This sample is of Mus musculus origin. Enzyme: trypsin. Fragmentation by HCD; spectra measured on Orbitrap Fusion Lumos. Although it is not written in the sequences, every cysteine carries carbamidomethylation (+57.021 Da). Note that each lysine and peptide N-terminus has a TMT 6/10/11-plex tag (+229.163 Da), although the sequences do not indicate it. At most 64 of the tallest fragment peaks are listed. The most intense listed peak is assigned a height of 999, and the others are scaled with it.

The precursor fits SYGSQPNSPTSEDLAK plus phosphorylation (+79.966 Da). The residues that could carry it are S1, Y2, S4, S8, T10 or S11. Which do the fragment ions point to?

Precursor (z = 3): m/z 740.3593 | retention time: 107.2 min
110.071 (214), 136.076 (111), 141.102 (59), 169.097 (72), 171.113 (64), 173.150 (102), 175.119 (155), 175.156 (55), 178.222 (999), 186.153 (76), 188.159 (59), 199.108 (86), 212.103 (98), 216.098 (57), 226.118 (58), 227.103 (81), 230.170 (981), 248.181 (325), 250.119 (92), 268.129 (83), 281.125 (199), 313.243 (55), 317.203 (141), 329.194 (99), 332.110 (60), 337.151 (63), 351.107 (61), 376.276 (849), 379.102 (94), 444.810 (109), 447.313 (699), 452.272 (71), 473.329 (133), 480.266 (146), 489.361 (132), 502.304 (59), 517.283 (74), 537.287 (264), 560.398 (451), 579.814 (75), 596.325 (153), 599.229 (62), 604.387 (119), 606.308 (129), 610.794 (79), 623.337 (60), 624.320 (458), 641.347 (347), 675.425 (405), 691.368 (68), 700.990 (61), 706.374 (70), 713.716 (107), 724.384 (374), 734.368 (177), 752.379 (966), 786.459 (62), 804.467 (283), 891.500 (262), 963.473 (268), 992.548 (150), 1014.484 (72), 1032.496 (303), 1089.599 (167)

Ion(s) y7 at 992.548 and y8 at 1089.599: match for S8, no match for T10. y6 at 891.500, y7 at 992.548 and y8 at 1089.599 can be explained by S8 but not by S11. Supporting ion data: b4 at 624.320, b5 at 752.379 and b7 at 963.473. Fit: S8, not S4. The modified residue is S8: SYGSQPNS(ph)PTSEDLAK.

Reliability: 99%
Interpreted peaks:
m/z 376.276: y1 +K
m/z 447.313: y2 +A
m/z 560.398: y3 +L
m/z 675.425: y4 +D
m/z 804.467: y5 +E
m/z 891.500: y6 +S
m/z 992.548: y7 +T
m/z 1089.599: y8 +P
m/z 317.203: b1 +S
m/z 480.266: b2 +Y
m/z 537.287: b3 +G
m/z 624.320: b4 +S
m/z 752.379: b5 +Q
m/z 963.473: b7 +PN
m/z 786.459: y5-H2O
m/z 579.814: y9-H3PO4++
m/z 606.308: b4-H2O
m/z 1032.496: b8-H3PO4
m/z 452.272: a2
m/z 596.325: a4
m/z 724.384: a5
m/z 171.113: int PT-CO
m/z 199.108: int PT
m/z 212.103: int PN
m/z 216.098: int SQ
m/z 226.118: int QP
m/z 332.110: int SED
m/z 379.102: int PNS(ph)
m/z 136.076: Y immonium
m/z 230.170: intact tag